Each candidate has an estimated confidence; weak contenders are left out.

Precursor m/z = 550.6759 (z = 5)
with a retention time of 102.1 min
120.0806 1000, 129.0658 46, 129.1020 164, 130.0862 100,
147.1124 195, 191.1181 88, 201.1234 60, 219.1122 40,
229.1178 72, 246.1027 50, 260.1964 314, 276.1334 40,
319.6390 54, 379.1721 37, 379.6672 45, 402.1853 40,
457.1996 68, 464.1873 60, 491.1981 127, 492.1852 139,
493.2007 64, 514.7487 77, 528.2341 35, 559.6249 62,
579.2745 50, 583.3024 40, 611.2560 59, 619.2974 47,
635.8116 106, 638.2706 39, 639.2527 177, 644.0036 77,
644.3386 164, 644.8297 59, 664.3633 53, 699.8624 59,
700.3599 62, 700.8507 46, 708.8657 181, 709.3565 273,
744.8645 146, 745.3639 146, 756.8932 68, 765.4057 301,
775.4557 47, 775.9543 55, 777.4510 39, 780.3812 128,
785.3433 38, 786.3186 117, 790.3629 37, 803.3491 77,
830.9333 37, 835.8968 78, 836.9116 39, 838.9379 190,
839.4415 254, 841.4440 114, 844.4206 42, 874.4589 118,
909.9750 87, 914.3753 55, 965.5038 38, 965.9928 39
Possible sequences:
1) QQDHFFQAAFLEERDAWVRDIK: probable
Molecular formula: C125H181N35O36
Explained intensity: 69%
Protein's organism: Homo sapiens
Observed mass: 2748.343 Da
Peaks accounted for:
y1: 147.1124
y2: 260.1964
y10(2+): 644.3386
y11(2+): 708.8657
y12(2+): 765.4057
y13(2+): 838.9379
y13(3+): 559.6249
y14(2+): 874.4589
y14(3+): 583.3024
y15(2+): 909.9750
b6: 803.3491
y1-18: 129.1020
y1-17: 130.0862
y11-18(2+): 699.8624
y12-17(2+): 756.8932
b4-18: 491.1981
b4-17: 492.1852
b4-18(2+): 246.1027
b5-18: 638.2706
b5-17: 639.2527
b5-18(2+): 319.6390
b6-18: 785.3433
b6-17: 786.3186
b7-17: 914.3753
b7-18(2+): 457.1996
b9-18(2+): 528.2341
int AF-28: 191.1181
int DI-28: 201.1234
int AF: 219.1122
int DI: 229.1178
int FQ: 276.1334
F immonium: 120.0806
y11-18(2+)+i: 700.3599
y13(2+)+i: 839.4415

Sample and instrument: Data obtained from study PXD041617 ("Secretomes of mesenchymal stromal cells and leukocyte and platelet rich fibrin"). The sample comes from Homo sapiens. Recorded for this sample: material: L-PRF conditioned medium; extract: conditioned medium, 3 kDa ultrafiltration. The digestion used trypsin. Spectra were acquired by HCD fragmentation; the instrument was LTQ Orbitrap Elite.